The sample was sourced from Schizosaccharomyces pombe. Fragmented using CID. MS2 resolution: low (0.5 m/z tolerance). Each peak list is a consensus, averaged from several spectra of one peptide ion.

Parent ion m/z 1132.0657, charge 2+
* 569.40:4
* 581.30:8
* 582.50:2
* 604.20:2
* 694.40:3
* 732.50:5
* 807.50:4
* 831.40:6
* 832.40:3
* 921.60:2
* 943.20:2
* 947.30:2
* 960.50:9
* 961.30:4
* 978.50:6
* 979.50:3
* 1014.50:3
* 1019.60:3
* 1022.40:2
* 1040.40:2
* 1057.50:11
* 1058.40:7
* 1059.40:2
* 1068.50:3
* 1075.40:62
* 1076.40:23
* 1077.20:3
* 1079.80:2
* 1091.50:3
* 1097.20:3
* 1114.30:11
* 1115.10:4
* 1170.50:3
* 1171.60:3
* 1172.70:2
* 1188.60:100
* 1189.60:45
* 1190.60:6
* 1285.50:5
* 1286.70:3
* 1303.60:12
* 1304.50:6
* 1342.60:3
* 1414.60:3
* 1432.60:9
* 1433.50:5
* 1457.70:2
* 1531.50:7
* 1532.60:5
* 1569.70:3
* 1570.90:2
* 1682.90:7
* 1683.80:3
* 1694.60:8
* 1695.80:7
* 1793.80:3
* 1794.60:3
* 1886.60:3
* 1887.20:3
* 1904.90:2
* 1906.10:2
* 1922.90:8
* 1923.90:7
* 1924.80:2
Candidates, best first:
- KPDEVYVEDPLGNLIGFSDR, probability 99%
Modified residues: none
Calculated mass: 2262.1168 Da
Matched intensity: 78%
Protein's organism: Schizosaccharomyces pombe
Ion assignments: 581.30 y5, 694.40 y6, 807.50 y7, 921.60 y8, 978.50 y9, 1091.50 y10, 1188.60 y11, 1303.60 y12, 1432.60 y13, 1694.60 y15, 1793.80 y16, 1922.90 y17, 1019.60 y18++, 569.40 b5, 732.50 b6, 831.40 b7, 960.50 b8, 1075.40 b9, 1342.60 b12, 1569.70 b14, 1682.90 b15, 1170.50 y11-H2O, 1414.60 y13-H2O, 1904.90 y17-H2O, 1057.50 b9-H2O, 832.40 b7 isotope, 979.50 y9 isotope, 1076.40 b9 isotope, 1189.60 y11 isotope, 1304.50 y12 isotope, 1433.50 y13 isotope, 1683.80 b15 isotope, 1906.10 y17-H2O isotope, 1923.90 y17 isotope